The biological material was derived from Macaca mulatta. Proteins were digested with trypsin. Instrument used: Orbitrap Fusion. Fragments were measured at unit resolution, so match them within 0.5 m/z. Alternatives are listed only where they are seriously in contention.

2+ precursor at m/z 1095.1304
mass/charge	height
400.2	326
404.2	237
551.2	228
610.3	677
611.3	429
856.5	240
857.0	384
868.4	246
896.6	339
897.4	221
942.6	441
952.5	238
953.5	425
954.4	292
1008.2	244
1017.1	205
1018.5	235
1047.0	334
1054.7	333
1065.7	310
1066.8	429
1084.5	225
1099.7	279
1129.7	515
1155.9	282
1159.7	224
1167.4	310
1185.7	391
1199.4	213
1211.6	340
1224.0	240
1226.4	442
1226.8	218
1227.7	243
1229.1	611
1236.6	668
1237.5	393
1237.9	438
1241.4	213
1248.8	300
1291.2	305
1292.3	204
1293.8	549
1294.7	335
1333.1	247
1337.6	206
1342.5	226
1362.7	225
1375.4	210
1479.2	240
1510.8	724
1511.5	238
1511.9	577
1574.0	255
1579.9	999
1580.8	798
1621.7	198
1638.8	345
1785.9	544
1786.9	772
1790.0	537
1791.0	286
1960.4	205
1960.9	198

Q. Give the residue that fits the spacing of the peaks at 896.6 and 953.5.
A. The match is glycine (G): gap 56.9, residue mass 57.0.

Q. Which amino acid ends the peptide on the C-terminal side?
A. Arginine, R.

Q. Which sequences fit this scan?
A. [TMTpro]-VFQGC[Carbamidomethyl]GPPK[TMTpro]PLPAGR (prob. 99%)

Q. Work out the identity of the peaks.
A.
- y4, 400.2
- y6, 610.3
- y9, 1236.6
- y10, 1293.8
- y12, 1510.8
- y13, 1638.8
- y14, 1785.9
- b1, 404.2
- b2, 551.2
- b5, 896.6
- b6, 953.5
- b9, 1579.9
- b11, 1790.0
- b14 2+, 1008.2
- a5, 868.4
- b5 13C, 897.4
- b6 13C, 954.4
- y9 13C, 1237.5
- y10 13C, 1294.7
- b9 13C, 1580.8
- b11 13C, 1791.0

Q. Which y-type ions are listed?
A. y4, y6, y9, y10, y12, y13 and y14.

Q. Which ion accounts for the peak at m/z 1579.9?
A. The m/z 1579.9 peak is b9, meaning the first 9 residues (VFQGCGPPK), charge 1+.

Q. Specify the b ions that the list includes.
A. b1, b2, b5, b6, b9, b11 and b14.